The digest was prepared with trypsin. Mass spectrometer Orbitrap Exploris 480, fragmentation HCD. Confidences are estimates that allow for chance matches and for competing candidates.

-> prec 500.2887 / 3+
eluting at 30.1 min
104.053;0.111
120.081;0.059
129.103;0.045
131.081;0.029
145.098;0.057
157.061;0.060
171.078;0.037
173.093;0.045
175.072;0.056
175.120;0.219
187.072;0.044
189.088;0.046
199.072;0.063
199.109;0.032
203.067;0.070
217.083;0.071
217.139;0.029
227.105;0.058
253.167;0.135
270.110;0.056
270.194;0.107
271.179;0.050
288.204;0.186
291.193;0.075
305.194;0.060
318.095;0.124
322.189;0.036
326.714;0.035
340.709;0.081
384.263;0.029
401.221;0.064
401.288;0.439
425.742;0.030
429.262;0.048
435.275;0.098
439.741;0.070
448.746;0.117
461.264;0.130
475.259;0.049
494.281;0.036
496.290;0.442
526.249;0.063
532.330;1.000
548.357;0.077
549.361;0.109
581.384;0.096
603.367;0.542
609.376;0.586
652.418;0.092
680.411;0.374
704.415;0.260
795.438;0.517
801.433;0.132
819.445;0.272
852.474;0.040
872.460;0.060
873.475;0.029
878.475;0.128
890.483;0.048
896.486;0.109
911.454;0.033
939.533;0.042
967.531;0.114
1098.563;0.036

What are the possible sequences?
LRPELADTAMLLR
Probability: 99%

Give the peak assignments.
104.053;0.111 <imm M>
120.081;0.059 <?>
129.103;0.045 <?>
131.081;0.029 <?>
145.098;0.057 <TA-CO internal>
157.061;0.060 <?>
171.078;0.037 <?>
173.093;0.045 <TA internal>
175.072;0.056 <?>
175.120;0.219 <y1>
187.072;0.044 <AD internal>
189.088;0.046 <DT-CO internal>
199.072;0.063 <DT-H2O internal>
199.109;0.032 <PE-CO internal>
203.067;0.070 <?>
217.083;0.071 <DT internal>
217.139;0.029 <?>
227.105;0.058 <PE internal>
253.167;0.135 <b2-NH3>
270.110;0.056 <?>
270.194;0.107 <b2>
271.179;0.050 <y2-NH3>
288.204;0.186 <y2>
291.193;0.075 <?>
305.194;0.060 <b5^2>
318.095;0.124 <?>
322.189;0.036 <?>
326.714;0.035 <?>
340.709;0.081 <b6^2>
384.263;0.029 <y3-NH3>
401.221;0.064 <y7-H2O^2>
401.288;0.439 <y3>
425.742;0.030 <?>
429.262;0.048 <?>
435.275;0.098 <?>
439.741;0.070 <b8-H2O^2>
448.746;0.117 <b8^2>
461.264;0.130 <?>
475.259;0.049 <b9-H2O^2>
494.281;0.036 <precursor-H2O^3>
496.290;0.442 <b4>
526.249;0.063 <PELAD internal>
532.330;1.000 <y4>
548.357;0.077 <?>
549.361;0.109 <?>
581.384;0.096 <?>
603.367;0.542 <y5>
609.376;0.586 <b5>
652.418;0.092 <a6>
680.411;0.374 <b6>
704.415;0.260 <y6>
795.438;0.517 <b7>
801.433;0.132 <y7-H2O>
819.445;0.272 <y7>
852.474;0.040 <?>
872.460;0.060 <y8-H2O>
873.475;0.029 <?>
878.475;0.128 <b8-H2O>
890.483;0.048 <y8>
896.486;0.109 <b8>
911.454;0.033 <?>
939.533;0.042 <a9>
967.531;0.114 <b9>
1098.563;0.036 <b10>

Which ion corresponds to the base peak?
The ion y4 gives the peak at m/z 532.330; it corresponds to the last 4 residues (MLLR), charge 1+.

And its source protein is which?
Conserved domain protein (DVU_0021, Q72G40, Nitratidesulfovibrio vulgaris), residues 41 to 53.